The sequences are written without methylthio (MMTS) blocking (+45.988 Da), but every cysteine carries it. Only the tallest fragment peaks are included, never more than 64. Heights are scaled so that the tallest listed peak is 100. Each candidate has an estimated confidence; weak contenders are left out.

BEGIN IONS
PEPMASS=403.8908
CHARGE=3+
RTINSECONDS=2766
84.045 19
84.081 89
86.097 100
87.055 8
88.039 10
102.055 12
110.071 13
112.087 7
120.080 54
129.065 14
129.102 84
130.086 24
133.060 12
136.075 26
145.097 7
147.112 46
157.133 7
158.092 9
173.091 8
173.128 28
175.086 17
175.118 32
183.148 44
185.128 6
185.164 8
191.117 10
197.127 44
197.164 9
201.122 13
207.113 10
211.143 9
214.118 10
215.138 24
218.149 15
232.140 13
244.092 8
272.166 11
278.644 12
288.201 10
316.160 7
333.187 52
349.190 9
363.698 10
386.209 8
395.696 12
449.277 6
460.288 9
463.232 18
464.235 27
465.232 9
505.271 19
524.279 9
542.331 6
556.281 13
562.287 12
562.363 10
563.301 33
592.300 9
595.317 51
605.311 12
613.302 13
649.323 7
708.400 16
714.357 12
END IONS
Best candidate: KIAFTGSTATGR
Match probability: 0.99
Molecular formula: C52H88N16O17; Calculated mass: 1208.6513 Da; Mass error: -0.6 ppm; Explained intensity: 34%; Cleavages seen: 7 of 11; Neutral mass: 1208.651 Da
Ion assignments: 175.118 y1 | 232.140 y2 | 333.187 y3 | 505.271 y5 | 592.300 y6 | 649.323 y7 | 460.288 b4 | 158.092 y1-NH3 | 316.160 y3-NH3 | 386.209 y4-H2O | 272.166 b5-H2O++ | 84.081 imm(K-NH3) | 86.097 imm(L/I) | 112.087 imm(R-NH3) | 120.080 imm(F)

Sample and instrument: Sample species: Saccharomyces cerevisiae. The sample: material: whole cell lysate, affinity pulldown eluate; medium: YPD; time: mid-exponential phase. The protease here was trypsin. MS/MS acquired on Q Exactive.